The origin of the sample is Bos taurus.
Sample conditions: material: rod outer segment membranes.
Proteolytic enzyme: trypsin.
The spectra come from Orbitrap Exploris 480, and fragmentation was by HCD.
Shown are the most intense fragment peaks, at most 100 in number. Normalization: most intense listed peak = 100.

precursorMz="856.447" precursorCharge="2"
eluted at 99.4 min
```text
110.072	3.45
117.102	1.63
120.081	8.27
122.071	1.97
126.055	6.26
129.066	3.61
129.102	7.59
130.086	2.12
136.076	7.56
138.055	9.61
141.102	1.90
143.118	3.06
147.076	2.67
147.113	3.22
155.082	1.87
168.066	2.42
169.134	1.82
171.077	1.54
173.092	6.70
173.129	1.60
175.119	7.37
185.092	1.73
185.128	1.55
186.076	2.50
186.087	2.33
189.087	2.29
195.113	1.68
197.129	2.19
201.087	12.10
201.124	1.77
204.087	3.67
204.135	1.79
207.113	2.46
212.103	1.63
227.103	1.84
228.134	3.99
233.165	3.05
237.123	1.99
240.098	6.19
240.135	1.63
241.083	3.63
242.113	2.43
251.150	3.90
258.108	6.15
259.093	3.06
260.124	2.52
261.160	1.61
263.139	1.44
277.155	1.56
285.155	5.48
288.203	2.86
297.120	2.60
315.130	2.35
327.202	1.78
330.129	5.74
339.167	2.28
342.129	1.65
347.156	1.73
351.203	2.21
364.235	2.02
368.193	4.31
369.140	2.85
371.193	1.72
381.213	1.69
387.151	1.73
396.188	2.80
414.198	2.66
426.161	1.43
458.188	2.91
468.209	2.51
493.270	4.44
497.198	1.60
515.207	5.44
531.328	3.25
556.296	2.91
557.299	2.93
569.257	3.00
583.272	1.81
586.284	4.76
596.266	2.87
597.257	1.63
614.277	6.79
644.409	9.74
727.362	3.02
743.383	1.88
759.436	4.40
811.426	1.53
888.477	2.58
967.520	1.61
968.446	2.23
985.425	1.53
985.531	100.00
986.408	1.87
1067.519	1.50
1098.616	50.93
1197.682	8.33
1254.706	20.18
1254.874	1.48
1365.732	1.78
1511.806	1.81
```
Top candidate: AEEQGVLPEDLSGVIR (prob. 0.99)
PTMs: none
Formula: C73H122N20O27
Calculated monoisotopic mass: 1710.8788 Da
Cleavages seen: 12 of 15
Protein's organism: Bos taurus
Measured neutral mass: 1710.879 Da
Cleavage: one end was not made by the enzyme
Residues the ladder does not order: A1-E2, S12-V14
Labelled peaks: {"175.119": "y1", "288.203": "y2", "531.328": "y5", "644.409": "y6", "759.436": "y7", "888.477": "y8", "985.531": "y9", "493.270": "y9++", "1098.616": "y10", "1197.682": "y11", "1254.706": "y12", "1511.806": "y14", "201.087": "b2", "330.129": "b3", "458.188": "b4", "515.207": "b5", "614.277": "b6", "727.362": "b7", "967.520": "y9-H2O", "1365.732": "y13-NH3", "497.198": "b5-H2O", "596.266": "b6-H2O", "597.257": "b6-NH3", "173.092": "a2", "586.284": "a6", "173.129": "int(LS-CO)", "186.087": "int(QG)", "201.124": "int(LS)", "227.103": "int(PE)", "240.098": "int(EQ-H2O)", "241.083": "int(EE-H2O)", "258.108": "int(EQ)", "259.093": "int(EE)", "285.155": "int(QGV)", "297.120": "int(EQG-H2O)", "315.130": "int(EQG)", "342.129": "int(PED)", "369.140": "int(EEQ-H2O)", "387.151": "int(EEQ)", "414.198": "int(EQGV)"}